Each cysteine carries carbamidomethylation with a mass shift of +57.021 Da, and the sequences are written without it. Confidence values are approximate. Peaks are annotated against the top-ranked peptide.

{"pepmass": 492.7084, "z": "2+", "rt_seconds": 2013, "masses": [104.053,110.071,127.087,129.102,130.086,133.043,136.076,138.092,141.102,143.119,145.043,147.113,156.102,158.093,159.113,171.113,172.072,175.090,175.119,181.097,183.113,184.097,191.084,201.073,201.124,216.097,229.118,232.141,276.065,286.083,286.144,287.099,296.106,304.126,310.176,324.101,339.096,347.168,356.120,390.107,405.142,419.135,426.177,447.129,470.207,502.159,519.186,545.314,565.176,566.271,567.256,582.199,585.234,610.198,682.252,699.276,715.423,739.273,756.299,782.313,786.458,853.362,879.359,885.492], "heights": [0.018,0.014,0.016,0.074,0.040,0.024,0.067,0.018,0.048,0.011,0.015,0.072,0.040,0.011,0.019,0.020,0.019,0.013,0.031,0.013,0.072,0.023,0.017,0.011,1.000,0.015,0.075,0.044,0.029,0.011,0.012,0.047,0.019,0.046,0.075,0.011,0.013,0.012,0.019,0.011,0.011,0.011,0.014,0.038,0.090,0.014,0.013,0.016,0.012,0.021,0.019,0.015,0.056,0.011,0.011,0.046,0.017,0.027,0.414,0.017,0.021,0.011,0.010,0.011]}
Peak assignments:
129.10,y1-H2O
130.09,y1-NH3
133.04,Imm-C(cam)
136.08,Imm-Y
143.12,internal LG-CO
147.11,y1
171.11,internal LG
172.07,internal GN
201.12,a2
229.12,b2
276.07,internal DC
287.10,internal GND
296.11,internal CY-CO
310.18,y2
324.10,internal CY
390.11,internal NDC
447.13,internal GNDC
470.21,y3
585.23,y4
682.25,y5-NH3
699.28,y5
739.27,y6-NH3
756.30,y6
ID: DLGNDCYK
Confidence: 99%
Modifications: only the fixed ones | Formula: C40H61N11O16S | Error: +0.4 ppm | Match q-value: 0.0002 | Protein match: Stress-induced-phosphoprotein 1 (HOP, Q5CCL7) | Organism: Bombyx mori | Measured neutral mass: 983.402 Da

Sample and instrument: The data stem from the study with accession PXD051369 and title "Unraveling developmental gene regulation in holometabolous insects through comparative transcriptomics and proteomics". Derived from Bombyx mori. Conditions of this sample: material: whole animal; time: egg, freshly laid (white); stage: egg. The digesting enzyme was trypsin. Acquisition details: instrument Orbitrap Exploris 480, fragmentation HCD.